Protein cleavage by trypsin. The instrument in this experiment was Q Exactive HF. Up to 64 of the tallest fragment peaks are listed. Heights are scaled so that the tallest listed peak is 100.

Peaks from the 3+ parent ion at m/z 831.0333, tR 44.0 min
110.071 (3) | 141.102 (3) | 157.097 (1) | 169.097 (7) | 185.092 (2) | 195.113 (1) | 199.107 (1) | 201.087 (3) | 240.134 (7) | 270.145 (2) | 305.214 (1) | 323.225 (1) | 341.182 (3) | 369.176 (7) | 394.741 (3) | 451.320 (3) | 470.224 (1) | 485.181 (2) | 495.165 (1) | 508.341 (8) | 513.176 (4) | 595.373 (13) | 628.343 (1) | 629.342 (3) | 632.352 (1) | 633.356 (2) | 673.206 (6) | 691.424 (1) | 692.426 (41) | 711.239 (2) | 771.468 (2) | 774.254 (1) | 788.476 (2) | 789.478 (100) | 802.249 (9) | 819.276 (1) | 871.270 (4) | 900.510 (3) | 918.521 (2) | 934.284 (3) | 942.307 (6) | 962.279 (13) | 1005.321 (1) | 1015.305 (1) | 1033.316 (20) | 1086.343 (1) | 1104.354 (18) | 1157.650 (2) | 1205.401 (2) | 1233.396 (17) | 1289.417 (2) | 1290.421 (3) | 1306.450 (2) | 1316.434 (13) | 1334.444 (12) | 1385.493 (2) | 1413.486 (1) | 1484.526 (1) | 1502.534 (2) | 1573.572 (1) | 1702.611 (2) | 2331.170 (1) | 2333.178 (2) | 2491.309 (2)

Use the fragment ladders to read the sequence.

Charge 3+ and m/z 831.0333 put the neutral mass of the precursor at 2490.078 Da.

Beginning at water plus a proton (19.018), read the y ions from the C-terminus:
y1 451.320: +432.302 = K(+304.21)
y2 508.341: +57.021 = G
y3 595.373: +87.032 = S
y4 692.426: +97.053 = P
y5 789.478: +97.052 = P
y6 918.521: +129.043 = E
y(n) 1157.650: +239.129 = a gap, not read here
What is left from the last y ion to MH+: 1333.44 = a gap, not read here

From the N-terminus, the b series, with one proton (1.007) as its origin:
b(n) 513.176: +512.169 = a gap, not read here
b(n) 673.206: +160.030 = C(+57.02)
b(n) 802.249: +129.043 = E
b(n) 962.279: +160.030 = C(+57.02)
b(n) 1033.316: +71.037 = A
b(n) 1104.354: +71.038 = A
b(n) 1233.396: +129.042 = E
b(n) 1334.444: +101.048 = T
b(n) 1502.534: +168.090 = a gap, perhaps A + P
b(n) 1573.572: +71.038 = A
b(n) 1702.611: +129.039 = E

The steps fix <512.169>C(+57.02)EC(+57.02)AAET<168.090>AEPPSGK(+304.21), where a mass stands for residues that they leave open.

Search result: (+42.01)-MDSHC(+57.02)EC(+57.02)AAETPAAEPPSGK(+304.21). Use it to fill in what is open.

512.169 Da is (+42.01)-MDSH, whose residues add up to 512.169.
168.090 Da is PA, whose residues add up to 168.090.
Total: 2490.079 Da calculated, 2490.078 Da from the precursor.

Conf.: very strong, 99%
Ion assignments:
110.07  Imm-H
141.10  internal PA-CO
157.10  internal PS-CO
169.10  internal PA
185.09  internal PS
195.11  internal PP
199.11  internal TP
201.09  internal AE
240.13  internal PAA
270.15  internal TPA
305.21  tag ion
341.18  internal TPAA
369.18  internal PAAE
451.32  y_1
485.18  a_4
495.17  b_4-H2O
508.34  y_2
513.18  b_4
595.37  y_3
673.21  b_5
692.43  y_4
771.47  y_5-H2O
774.25  a_6
789.48  y_5
802.25  b_6
900.51  y_6-H2O
918.52  y_6
934.28  a_7
962.28  b_7
1005.32  a_8
1015.31  b_8-H2O
1033.32  b_8
1086.34  b_9-H2O
1104.35  b_9
1157.65  y_9
1205.40  a_10
1233.40  b_10
1306.45  a_11
1316.43  b_11-H2O
1334.44  b_11
1413.49  b_12-H2O
1484.53  b_13-H2O
1502.53  b_13
1573.57  b_14
1702.61  b_15